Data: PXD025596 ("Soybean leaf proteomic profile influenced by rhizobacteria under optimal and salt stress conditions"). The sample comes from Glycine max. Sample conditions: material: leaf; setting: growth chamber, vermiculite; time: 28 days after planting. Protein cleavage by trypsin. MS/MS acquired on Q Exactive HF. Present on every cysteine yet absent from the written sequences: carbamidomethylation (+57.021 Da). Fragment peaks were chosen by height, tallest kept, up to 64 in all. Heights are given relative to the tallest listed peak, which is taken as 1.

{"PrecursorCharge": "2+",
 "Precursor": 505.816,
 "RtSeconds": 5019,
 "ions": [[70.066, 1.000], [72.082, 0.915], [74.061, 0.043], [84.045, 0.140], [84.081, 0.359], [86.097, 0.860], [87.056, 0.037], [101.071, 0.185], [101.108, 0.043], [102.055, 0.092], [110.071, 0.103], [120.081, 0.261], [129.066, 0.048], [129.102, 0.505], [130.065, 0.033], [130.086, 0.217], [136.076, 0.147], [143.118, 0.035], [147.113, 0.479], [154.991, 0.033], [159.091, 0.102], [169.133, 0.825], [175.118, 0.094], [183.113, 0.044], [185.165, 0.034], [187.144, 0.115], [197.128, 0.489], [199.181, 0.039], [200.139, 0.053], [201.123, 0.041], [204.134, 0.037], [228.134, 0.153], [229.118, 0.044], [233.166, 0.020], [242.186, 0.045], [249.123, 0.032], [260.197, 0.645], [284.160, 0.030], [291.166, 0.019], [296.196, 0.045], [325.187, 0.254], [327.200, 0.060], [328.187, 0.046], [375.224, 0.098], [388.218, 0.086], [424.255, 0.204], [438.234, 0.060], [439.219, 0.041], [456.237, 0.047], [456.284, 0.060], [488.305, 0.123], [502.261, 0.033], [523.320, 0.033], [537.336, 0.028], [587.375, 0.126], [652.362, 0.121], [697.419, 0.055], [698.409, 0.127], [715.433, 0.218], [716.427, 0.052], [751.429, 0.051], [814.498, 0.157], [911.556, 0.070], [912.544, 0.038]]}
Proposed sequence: VPVQVIDLK, probability 99%
Chemical formula: C47H83N11O13
Calculated monoisotopic mass: 1009.6172 Da
Explained intensity: 83%
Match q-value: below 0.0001
Neutral mass: 1009.617 Da
Assigned peaks:
70.07	Imm-P
72.08	Imm-V
84.05	Imm-Q-NH3
84.08	Imm-K-NH3
86.10	Imm-L/I
101.07	Imm-Q
101.11	Imm-K
129.10	y1-H2O
130.09	y1-NH3
147.11	y1
169.13	a2
197.13	b2
200.14	int VQ-CO
201.12	int ID-CO
228.13	int VQ
229.12	int ID
242.19	y2-H2O
260.20	y2
296.20	b3
325.19	int PVQ
327.20	int VQV
328.19	int VID
375.22	y3
424.26	b4
456.28	y8++
488.31	y4
523.32	b5
537.34	int PVQVI
587.38	y5
652.36	int PVQVID
697.42	y6-H2O
698.41	y6-NH3
715.43	y6
751.43	b7
814.50	y7
911.56	y8